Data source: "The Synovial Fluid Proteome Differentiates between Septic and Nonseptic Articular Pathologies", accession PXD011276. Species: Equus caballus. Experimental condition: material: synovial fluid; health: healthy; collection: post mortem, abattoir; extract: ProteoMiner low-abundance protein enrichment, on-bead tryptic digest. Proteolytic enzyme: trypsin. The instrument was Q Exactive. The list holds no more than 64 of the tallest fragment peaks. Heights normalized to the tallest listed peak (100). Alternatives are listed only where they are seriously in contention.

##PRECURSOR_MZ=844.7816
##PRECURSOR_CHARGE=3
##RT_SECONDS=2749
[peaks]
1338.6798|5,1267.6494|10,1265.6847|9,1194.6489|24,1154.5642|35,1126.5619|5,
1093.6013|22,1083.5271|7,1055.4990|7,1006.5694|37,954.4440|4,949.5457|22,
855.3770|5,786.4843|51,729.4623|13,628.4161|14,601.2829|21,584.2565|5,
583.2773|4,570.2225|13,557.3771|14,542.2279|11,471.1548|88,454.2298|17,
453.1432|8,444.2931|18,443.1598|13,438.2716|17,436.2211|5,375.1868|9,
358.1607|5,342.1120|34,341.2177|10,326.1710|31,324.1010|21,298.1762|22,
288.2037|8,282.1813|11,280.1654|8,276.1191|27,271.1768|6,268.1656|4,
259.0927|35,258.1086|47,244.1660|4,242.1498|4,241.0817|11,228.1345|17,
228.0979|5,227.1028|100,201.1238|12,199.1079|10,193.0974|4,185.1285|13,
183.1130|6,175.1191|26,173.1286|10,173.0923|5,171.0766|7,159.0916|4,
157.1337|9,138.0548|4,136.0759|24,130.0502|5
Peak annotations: 175.1191 y1 | 288.2037 y2 | 444.2931 y4 | 557.3771 y5 | 628.4161 y6 | 729.4623 y7 | 786.4843 y8 | 949.5457 y9 | 1006.5694 y10 | 1093.6013 y11 | 1194.6489 y12 | 1265.6847 y13 | 201.1238 b2 | 1083.5271 b10 | 1154.5642 b11 | 1267.6494 b12 | 1338.6798 b13 | 271.1768 y2-NH3 | 183.1130 b2-H2O | 282.1813 b3-H2O | 454.2298 b8-H2O++ | 173.1286 a2 | 1126.5619 a11 | 242.1498 int(GAL) | 341.2177 int(ALGV) | 136.0759 immonium Y
Top hit: VTVLTHC(cam)NTGALATSGYGTALGVIR
Confidence: secure
PTMs: carbamidomethylation on C7 | Formula: C109H182N32O35S | Error: +2.5 ppm | Backbone bonds with an ion: 15 of 24 | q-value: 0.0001 | Protein match: Methylthioribose-1-phosphate isomerase (MRI1, F7DQY2) | Residues: 162-186 | Taxon: Equus caballus | Observed mass: 2531.323 Da